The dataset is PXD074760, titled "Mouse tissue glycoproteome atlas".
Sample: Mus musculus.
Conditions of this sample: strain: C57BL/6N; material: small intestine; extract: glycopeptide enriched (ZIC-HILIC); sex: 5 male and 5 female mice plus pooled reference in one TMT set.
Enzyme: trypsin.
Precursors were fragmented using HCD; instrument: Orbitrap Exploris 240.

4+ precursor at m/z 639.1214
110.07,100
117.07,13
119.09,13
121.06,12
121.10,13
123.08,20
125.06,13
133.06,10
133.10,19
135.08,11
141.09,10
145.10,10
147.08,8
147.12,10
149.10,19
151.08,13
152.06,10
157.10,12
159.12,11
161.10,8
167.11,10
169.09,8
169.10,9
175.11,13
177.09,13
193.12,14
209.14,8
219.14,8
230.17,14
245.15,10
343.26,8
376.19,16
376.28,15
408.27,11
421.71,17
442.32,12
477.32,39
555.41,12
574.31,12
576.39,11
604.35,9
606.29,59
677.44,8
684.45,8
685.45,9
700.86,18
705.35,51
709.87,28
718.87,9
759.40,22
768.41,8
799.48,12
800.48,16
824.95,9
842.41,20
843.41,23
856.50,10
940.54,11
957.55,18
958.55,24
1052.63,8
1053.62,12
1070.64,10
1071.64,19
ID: [+229.1629]-LSGGHSLHETSTVLVETVTK[+229.1629] (fairly high)
PTMs: a TMT 6/10/11-plex tag on the N-terminus and a TMT 6/10/11-plex tag on K20 | Monoisotopic mass: 2552.4216 Da | Matched intensity: 27% | Cleavages seen: 8 of 19 | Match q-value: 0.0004 | Protein match: Filamin-C (Flnc, Q8VHX6) | Taxon: Mus musculus | Order not shown by the fragments: S2-E9, T10-T12, V13-L14, V15-E16
Fragment ions:
imm. H: 110.07
intact tag: 230.17
b1: 343.26
y1: 376.28
y2: 477.32
b9(2+): 574.31
y3: 576.39
y4: 677.44
b12-18(2+): 709.87
b12(2+): 718.87
b13-18(2+): 759.40
b14(2+): 824.95